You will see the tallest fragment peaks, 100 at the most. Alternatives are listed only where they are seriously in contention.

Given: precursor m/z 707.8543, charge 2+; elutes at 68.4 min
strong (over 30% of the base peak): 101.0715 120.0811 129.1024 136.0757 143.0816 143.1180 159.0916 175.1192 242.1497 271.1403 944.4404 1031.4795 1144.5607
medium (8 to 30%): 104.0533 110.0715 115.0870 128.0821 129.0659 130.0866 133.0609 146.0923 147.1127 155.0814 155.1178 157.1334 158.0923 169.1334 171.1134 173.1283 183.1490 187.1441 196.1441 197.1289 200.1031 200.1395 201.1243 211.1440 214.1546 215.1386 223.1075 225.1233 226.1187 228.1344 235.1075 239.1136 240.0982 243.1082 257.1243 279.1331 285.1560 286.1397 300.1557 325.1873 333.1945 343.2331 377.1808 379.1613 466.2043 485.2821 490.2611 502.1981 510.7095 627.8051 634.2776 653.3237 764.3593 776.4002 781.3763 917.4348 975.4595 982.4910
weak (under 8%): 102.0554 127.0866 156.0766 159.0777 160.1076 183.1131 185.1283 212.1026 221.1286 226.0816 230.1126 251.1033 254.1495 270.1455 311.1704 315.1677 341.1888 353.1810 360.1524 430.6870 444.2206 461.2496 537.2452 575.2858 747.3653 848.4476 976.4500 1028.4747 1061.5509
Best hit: AAQLSYQYISDR
Certainty: 0.99
Mods: none; Formula: C62H95N17O21; Monoisotopic mass: 1413.6888 Da; Explained intensity: 34%; Bond coverage: 9 of 11; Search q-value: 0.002; From protein: Chaperone protein ClpC1, chloroplastic (CLPC1, Q9FI56); Position in protein: 468-479; Organism: Arabidopsis thaliana; Specificity: one end was not made by the enzyme
Fragment annotation:
* 101.0715 = imm(Q)
* 115.0870 = a2+
* 136.0757 = imm(Y)
* 143.0816 = b2+
* 158.0923 = y1-NH3+
* 175.1192 = y1+
* 271.1403 = b3+
* 360.1524 = y3-NH3+
* 377.1808 = y3+
* 379.1613 = internal SYQ
* 490.2611 = y4+
* 627.8051 = y10-H2O++
* 653.3237 = y5+
* 764.3593 = y6-NH3+
* 781.3763 = y6+
* 944.4404 = y7+
* 1031.4795 = y8+
* 1144.5607 = y9+

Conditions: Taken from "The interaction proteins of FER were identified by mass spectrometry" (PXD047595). Origin (species): Arabidopsis thaliana. The sample: genotype: FER-GFP transgenic; treatment: FER-GFP pull-down. Proteins were proteolysed with trypsin. Acquisition details: instrument Q Exactive Plus, fragmentation HCD.